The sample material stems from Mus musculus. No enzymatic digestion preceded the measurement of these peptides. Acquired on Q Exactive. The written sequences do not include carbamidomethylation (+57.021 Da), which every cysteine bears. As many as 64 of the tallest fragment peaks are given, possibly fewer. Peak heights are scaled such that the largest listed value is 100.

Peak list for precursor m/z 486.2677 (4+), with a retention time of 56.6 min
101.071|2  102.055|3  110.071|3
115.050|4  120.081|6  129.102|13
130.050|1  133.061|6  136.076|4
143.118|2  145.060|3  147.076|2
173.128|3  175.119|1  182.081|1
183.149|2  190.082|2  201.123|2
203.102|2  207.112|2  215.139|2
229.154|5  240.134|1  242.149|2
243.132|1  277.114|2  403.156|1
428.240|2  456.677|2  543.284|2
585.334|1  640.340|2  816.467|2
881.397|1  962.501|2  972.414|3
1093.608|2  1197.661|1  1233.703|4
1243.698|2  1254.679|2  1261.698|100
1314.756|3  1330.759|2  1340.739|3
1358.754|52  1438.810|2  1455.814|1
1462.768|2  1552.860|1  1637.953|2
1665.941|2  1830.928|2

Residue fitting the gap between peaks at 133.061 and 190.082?
Spacing 57.021 -> glycine (G), residue mass 57.021.

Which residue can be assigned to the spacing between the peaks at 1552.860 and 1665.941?
Gap 113.081: leucine or isoleucine (L/I), residue mass 113.084.

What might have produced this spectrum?
RKEEPPSLRPAPPPISGGG (prob. 0.99)

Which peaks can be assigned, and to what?
imm. E: 102.055
y2-H2O: 115.050
y2: 133.061
int. SG: 145.060
int. SL-CO: 173.128
y3: 190.082
int. SL: 201.123
y4: 277.114
b4: 543.284
b5: 640.340
b9: 1093.608
a11: 1233.703
b11-H2O: 1243.698
b11: 1261.698
a12: 1330.759
b12-H2O: 1340.739
b12: 1358.754
b13: 1455.814
b14: 1552.860
a15: 1637.953
b15: 1665.941